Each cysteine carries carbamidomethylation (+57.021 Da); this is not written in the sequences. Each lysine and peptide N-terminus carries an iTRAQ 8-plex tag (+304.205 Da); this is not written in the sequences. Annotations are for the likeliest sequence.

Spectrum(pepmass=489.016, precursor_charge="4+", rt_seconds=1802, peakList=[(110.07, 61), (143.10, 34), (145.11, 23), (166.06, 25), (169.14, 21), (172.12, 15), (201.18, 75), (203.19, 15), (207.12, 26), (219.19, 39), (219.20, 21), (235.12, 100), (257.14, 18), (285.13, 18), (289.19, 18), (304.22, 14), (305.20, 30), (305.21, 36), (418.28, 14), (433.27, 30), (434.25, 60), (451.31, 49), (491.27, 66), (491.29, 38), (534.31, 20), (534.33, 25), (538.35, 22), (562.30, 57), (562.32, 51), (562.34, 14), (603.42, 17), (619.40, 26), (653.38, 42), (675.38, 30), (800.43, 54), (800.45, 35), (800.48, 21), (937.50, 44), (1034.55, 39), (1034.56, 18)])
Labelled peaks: 451.31 [y1] | 538.35 [y2] | 653.38 [y3] | 800.45 [y4] | 937.50 [y5] | 1034.56 [y6] | 434.25 [b1] | 491.27 [b2] | 562.32 [b3] | 675.38 [b4] | 534.33 [a3] | 110.07 [immonium H] | 305.21 [whole tag]
Match: EGALMLPHFN[Deamidated]SK
Confidence in the match: confident, 99%
Modified residues: deamidation on N10 | Monoisotopic mass: 1952.0651 Da | Explained intensity: 40% | Neutral mass: 1952.035 Da | Order not fixed by the main ion series: M5-L6

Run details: Source organism: Arachis hypogaea. The sample: run type: fraction series; material: shell; extract: high-pH reversed-phase peptide fraction; itraq channels: mixed treatment conditions. Digestion was done with trypsin. The instrument used was TripleTOF 5600.